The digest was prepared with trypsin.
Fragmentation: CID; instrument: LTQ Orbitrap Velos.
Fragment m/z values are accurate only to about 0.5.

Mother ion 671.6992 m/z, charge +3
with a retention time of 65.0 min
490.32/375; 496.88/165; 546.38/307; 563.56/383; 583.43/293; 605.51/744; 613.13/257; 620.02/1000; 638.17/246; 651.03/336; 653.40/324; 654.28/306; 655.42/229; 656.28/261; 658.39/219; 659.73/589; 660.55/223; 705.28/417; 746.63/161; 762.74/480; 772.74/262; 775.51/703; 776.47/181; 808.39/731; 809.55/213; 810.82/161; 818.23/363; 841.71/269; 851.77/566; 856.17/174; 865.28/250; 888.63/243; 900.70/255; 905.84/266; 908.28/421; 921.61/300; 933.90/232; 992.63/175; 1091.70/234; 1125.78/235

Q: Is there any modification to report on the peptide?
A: The answer is no.

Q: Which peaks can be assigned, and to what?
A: 490.32 -> y5, 563.56 -> b11(2+), 583.43 -> b6, 605.51 -> y6, 620.02 -> b12(2+), 638.17 -> y19(3+), 658.39 -> y7-18, 705.28 -> b14(2+), 762.74 -> b15(2+), 772.74 -> y15(2+), 775.51 -> y8, 776.47 -> y8+i, 808.39 -> y16(2+), 841.71 -> b17(2+), 851.77 -> y17(2+), 888.63 -> y9, 905.84 -> b18(2+), 908.28 -> y18(2+), 933.90 -> b19(2+), 1125.78 -> b11

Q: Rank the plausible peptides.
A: TPLSAIKEGVEIVADGTQGK - confident

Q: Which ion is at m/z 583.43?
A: At m/z 583.43 the ion is b6, which denotes the first 6 residues (TPLSAI), charge 1+.

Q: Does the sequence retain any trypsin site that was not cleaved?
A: 1 missed, following K7.